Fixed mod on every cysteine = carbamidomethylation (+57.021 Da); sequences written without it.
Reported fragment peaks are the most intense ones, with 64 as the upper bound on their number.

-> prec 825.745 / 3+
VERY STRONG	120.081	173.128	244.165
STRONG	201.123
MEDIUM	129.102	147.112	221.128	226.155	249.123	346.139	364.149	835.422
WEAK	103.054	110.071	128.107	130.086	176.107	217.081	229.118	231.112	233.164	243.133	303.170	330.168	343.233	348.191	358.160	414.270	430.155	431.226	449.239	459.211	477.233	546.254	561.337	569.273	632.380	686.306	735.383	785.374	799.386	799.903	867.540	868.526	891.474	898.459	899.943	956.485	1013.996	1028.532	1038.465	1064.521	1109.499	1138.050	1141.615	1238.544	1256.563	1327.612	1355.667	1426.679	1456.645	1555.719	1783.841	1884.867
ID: SLFTDLEAENDVLHCVAFAVPK
Match confidence: 99%
Mods: only the fixed ones
Monoisotopic mass: 2474.2152 Da
Bonds covered: 17 of 21
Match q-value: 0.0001
Species: Homo sapiens
Residues whose order the peaks leave open: S1-L2, N10-V12, C15-V16
Labelled peaks:
mz,ion
147.112,y1+
244.165,y2+
343.233,y3+
414.270,y4+
561.337,y5+
632.380,y6+
891.474,y8+
1028.532,y9+
1141.615,y10+
735.383,y13++
799.903,y14++
835.422,y15++
899.943,y16++
956.485,y17++
1013.996,y18++
1064.521,y19++
1138.050,y20++
201.123,b2+
348.191,b3+
449.239,b4+
129.102,y1-H2O+
130.086,y1-NH3+
226.155,y2-H2O+
431.226,b4-H2O+
546.254,b5-H2O+
173.128,a2+
217.081,int. TD
221.128,int. FT-CO
229.118,int. DL
231.112,int. FT-H2O
243.133,int. LE
249.123,int. FT
346.139,int. FTD-H2O
358.160,int. DLE
364.149,int. FTD
430.155,int. AEND
459.211,int. TDLE
477.233,int. LFTD
110.071,immonium H
120.081,immonium F

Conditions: The study's record names Mycobacterium tuberculosis and Homo sapiens. Conditions of this sample: extract: FASP tryptic digest. Protein digestion was performed with trypsin. Acquisition details: instrument Q Exactive, fragmentation HCD.